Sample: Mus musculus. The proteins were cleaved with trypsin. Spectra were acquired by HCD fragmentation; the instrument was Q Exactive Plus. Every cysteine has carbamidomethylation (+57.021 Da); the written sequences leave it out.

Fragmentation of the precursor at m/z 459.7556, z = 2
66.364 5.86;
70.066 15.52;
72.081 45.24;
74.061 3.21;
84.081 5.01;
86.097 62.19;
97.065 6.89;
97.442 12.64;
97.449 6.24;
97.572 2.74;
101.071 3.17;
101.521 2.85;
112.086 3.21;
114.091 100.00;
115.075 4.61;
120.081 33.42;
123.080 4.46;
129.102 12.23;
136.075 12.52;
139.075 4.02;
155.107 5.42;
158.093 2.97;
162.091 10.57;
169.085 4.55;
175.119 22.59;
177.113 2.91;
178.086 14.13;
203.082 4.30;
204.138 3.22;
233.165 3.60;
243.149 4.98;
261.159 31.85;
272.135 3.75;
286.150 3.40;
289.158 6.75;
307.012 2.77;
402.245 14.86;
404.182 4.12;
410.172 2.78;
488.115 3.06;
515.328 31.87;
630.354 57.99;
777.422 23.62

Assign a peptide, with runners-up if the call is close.
[Acetyl]-VFDLLNR (0.90)

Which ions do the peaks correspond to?
114.091 a1, 86.097 imm. L/I, 630.354 b5, 72.081 imm. V, 120.081 imm. F, 515.328 y4, 261.159 a2, 777.422 y6, 175.119 y1, 402.245 y3, 289.158 b2, 404.182 b3, 272.135 y2-NH3, 112.086 imm. R-NH3, 158.093 y1-NH3

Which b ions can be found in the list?
b2, b3 and b5.

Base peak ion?
Assignment for m/z 114.091: a1, i.e. the first residue (V), charge 1+, minus CO.